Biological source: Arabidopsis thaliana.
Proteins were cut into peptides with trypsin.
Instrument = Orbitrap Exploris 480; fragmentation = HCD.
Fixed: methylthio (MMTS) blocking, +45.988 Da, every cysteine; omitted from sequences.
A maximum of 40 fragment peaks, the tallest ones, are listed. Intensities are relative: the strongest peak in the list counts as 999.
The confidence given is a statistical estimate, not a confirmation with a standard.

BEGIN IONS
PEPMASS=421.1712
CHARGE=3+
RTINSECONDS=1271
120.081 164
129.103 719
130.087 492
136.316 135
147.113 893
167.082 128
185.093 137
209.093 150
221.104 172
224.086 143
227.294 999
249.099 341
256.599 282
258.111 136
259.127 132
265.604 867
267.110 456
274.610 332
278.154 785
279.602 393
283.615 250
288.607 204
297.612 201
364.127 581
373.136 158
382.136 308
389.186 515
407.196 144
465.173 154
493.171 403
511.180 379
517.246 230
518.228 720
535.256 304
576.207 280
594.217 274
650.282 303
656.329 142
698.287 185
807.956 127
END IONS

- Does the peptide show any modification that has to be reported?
  Nope.

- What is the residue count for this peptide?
  A total of 10 residues.

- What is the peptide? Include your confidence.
  EHDETDQEMK
P(correct): 99%

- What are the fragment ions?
  147.113  y(1)
278.154  y(2)
407.196  y(3)
535.256  y(4)
650.282  y(5)
267.110  b(2)
382.136  b(3)
511.180  b(4)
364.127  b(6)++
129.103  y(1)-H2O
130.087  y(1)-NH3
389.186  y(3)-H2O
517.246  y(4)-H2O
518.228  y(4)-NH3
259.127  y(4)-H2O++
249.099  b(2)-H2O
493.171  b(4)-H2O
594.217  b(5)-H2O
297.612  b(5)-H2O++
258.111  QE internal
373.136  DQE internal